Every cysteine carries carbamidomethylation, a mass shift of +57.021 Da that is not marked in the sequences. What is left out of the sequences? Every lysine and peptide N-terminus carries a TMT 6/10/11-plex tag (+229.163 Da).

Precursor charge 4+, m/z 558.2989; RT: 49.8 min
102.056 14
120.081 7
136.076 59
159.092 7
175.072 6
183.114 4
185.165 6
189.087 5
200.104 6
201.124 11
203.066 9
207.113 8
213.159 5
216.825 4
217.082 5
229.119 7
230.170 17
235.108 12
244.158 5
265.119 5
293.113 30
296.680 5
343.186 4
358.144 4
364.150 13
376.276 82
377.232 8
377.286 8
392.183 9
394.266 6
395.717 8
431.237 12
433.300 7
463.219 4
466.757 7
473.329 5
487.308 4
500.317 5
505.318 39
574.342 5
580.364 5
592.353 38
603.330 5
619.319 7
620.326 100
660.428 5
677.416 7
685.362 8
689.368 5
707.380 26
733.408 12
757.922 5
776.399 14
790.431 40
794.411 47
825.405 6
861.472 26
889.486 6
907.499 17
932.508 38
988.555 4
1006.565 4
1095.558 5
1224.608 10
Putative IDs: {"FQDLGAAYEVLSDSEK": "99%"}
Calculated monoisotopic mass: 2229.1571 Da
Backbone bonds with an ion: 13 of 15
Source protein: DnaJ homolog subfamily B member 11 (Dnajb11, Q6TUG0)
Taxon: Rattus norvegicus
Precursor neutral mass: 2229.166 Da
Stretches of unproven order: F1-D3
Labelled peaks: 102.056 -> immonium E, 120.081 -> immonium F, 136.076 -> immonium Y, 175.072 -> internal SD-28, 183.114 -> internal LS-18, 185.165 -> internal VL-28, 189.087 -> internal SE-28, 200.104 -> internal GAA, 201.124 -> internal LS, 203.066 -> internal SD, 207.113 -> internal AY-28, 213.159 -> internal VL, 217.082 -> internal SE, 229.119 -> internal DL, 230.170 -> intact tag, 235.108 -> internal AY, 244.158 -> y(2)-18^2, 265.119 -> internal YE-28, 293.113 -> internal YE, 296.680 -> y(3)^2, 364.150 -> internal AYE, 376.276 -> y(1), 392.183 -> internal YEV, 463.219 -> internal AYEV, 487.308 -> y(2)-18, 505.318 -> y(2), 574.342 -> y(3)-18, 592.353 -> y(3), 620.326 -> b(3), 685.362 -> y(10)^2, 689.368 -> y(4)-18, 707.380 -> y(4), 733.408 -> b(4), 776.399 -> y(5)-18, 790.431 -> b(5), 794.411 -> y(5), 861.472 -> b(6), 889.486 -> y(6)-18, 907.499 -> y(6), 932.508 -> b(7), 988.555 -> y(7)-18, 1006.565 -> y(7), 1095.558 -> b(8), 1224.608 -> b(9)

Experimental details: The sample was obtained from Rattus norvegicus. Sample conditions: material: adenohypophysis; multiplexed conditions: negative control and GnRH (gonadorelin) treated. enzyme=trypsin. The measurements used Q Exactive HF as the mass spectrometer and HCD for fragmentation.